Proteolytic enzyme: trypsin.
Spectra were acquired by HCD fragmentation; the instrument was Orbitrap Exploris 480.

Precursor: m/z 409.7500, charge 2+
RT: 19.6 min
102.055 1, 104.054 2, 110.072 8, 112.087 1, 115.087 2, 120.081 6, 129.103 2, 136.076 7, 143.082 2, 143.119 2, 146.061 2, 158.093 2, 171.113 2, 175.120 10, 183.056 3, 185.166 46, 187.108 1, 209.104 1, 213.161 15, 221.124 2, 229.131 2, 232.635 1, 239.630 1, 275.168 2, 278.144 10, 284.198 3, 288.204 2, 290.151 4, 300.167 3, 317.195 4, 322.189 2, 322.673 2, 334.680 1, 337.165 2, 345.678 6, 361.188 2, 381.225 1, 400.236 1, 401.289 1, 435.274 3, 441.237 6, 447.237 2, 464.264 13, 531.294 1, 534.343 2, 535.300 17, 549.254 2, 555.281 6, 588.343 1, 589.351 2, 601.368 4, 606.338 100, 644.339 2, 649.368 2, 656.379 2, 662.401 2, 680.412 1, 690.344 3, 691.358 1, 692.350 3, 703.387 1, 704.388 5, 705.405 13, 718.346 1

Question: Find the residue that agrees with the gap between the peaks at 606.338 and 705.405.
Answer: Gap: 99.067 | Match: valine (V) | Residue mass: 99.068

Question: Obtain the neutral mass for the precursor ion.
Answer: 817.485 Da, where the mass equals 2 times (m/z − 1.00728).

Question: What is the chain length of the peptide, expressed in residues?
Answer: It contains 8 residues.

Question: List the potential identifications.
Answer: LVAAFAAR
Assignment confidence: 99%

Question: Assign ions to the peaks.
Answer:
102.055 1 [unknown], 104.054 2 [unknown], 110.072 8 [unknown], 112.087 1 [imm. R-17], 115.087 2 [int AA-28], 120.081 6 [imm. F], 129.103 2 [unknown], 136.076 7 [unknown], 143.082 2 [int AA], 143.119 2 [int VA-28], 146.061 2 [unknown], 158.093 2 [y1-17], 171.113 2 [int VA], 175.120 10 [y1], 183.056 3 [unknown], 185.166 46 [a2], 187.108 1 [unknown], 209.104 1 [unknown], 213.161 15 [b2], 221.124 2 [unknown], 229.131 2 [y2-17], 232.635 1 [y4^2], 239.630 1 [unknown], 275.168 2 [unknown], 278.144 10 [unknown], 284.198 3 [b3], 288.204 2 [unknown], 290.151 4 [int AAF], 300.167 3 [y3-17], 317.195 4 [y3], 322.189 2 [unknown], 322.673 2 [unknown], 334.680 1 [unknown], 337.165 2 [unknown], 345.678 6 [unknown], 361.188 2 [int AAFA], 381.225 1 [unknown], 400.236 1 [unknown], 401.289 1 [unknown], 435.274 3 [unknown], 441.237 6 [unknown], 447.237 2 [y4-17], 464.264 13 [y4], 531.294 1 [unknown], 534.343 2 [unknown], 535.300 17 [y5], 549.254 2 [unknown], 555.281 6 [unknown], 588.343 1 [unknown], 589.351 2 [unknown], 601.368 4 [unknown], 606.338 100 [y6], 644.339 2 [unknown], 649.368 2 [unknown], 656.379 2 [unknown], 662.401 2 [unknown], 680.412 1 [unknown], 690.344 3 [unknown], 691.358 1 [unknown], 692.350 3 [unknown], 703.387 1 [unknown], 704.388 5 [unknown], 705.405 13 [y7], 718.346 1 [unknown]
Apparently also in the isolation window: HRPSVDVLFR (3+), giving y2 322.189, y3 435.274, y4 534.343, y5 649.368, b6 692.350